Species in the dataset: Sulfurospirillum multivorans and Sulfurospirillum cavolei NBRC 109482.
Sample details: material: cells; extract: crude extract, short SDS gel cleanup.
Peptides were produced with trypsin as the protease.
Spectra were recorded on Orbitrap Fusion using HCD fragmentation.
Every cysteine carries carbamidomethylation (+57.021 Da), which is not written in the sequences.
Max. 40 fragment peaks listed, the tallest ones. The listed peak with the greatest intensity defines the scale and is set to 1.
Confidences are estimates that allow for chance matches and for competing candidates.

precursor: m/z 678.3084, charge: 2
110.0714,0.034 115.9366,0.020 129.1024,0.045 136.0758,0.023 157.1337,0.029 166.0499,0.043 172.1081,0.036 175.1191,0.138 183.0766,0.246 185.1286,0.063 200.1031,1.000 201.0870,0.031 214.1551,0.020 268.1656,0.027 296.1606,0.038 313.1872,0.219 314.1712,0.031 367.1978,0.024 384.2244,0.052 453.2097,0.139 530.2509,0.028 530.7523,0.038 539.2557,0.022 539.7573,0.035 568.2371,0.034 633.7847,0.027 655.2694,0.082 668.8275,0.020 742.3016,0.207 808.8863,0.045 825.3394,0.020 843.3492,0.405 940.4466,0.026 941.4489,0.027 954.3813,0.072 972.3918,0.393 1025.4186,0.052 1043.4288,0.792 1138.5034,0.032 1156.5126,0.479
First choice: AQIAETSSDYDR 0.99
Modified residues: none
Chemical formula: C55H86N16O24
Theoretical neutral mass: 1354.6001 Da
Share of listed intensity explained: 92%
Cleavages seen: 9 of 11
Measured neutral mass: 1354.602 Da
Labelled peaks:
136.0758	immonium Y
157.1337	internal-IA-CO
172.1081	a2
175.1191	y1
183.0766	b2-NH3
185.1286	internal-IA
200.1031	b2
201.0870	internal-AE
296.1606	b3-NH3
313.1872	b3
314.1712	internal-IAE
367.1978	b4-NH3
384.2244	b4
453.2097	y3
568.2371	y4
633.7847	y11-H2O^2+
655.2694	y5
742.3016	y6
825.3394	y7-H2O
843.3492	y7
954.3813	y8-H2O
972.3918	y8
1025.4186	y9-H2O
1043.4288	y9
1138.5034	y10-H2O
1156.5126	y10